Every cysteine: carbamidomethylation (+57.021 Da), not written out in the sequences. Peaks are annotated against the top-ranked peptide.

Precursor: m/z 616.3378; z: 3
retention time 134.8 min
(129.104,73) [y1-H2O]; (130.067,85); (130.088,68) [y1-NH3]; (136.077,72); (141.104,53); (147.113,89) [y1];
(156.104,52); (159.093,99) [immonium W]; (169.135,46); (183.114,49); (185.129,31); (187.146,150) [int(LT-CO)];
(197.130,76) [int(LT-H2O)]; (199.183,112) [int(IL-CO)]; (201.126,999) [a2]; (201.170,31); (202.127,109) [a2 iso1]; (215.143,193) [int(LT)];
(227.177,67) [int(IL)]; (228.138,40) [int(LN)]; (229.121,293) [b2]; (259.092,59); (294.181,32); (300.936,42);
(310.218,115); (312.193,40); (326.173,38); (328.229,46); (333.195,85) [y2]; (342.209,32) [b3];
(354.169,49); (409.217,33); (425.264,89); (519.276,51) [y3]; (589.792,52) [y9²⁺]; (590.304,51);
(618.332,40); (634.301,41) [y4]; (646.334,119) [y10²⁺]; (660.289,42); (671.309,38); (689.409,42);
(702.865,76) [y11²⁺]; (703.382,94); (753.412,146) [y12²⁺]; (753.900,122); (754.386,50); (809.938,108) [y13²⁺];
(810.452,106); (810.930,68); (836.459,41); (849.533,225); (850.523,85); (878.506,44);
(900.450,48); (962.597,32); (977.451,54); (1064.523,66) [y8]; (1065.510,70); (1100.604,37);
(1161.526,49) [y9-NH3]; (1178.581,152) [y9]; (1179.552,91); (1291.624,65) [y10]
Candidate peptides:
1. DILTLLNSTNKDWWK (99%)
Modified residues: none
Molecular formula: C85H131N21O25
Calculated mass: 1845.9625 Da
Precursor mass error: +15.7 ppm
Share of listed intensity explained: 59%
Bond coverage: 10 of 14
Precursor neutral mass: 1845.992 Da
Cleavage: one end was not made by the enzyme
Residues whose order the peaks leave open: D1-I2, S8-K11

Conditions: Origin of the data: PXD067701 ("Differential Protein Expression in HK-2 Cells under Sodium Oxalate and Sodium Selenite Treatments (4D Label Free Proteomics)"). Species: Homo sapiens. Experimental condition: strain: HK-2; material: cells; treatment: sodium oxalate. The proteins had been digested by trypsin. Fragmentation: HCD; instrument: Q Exactive.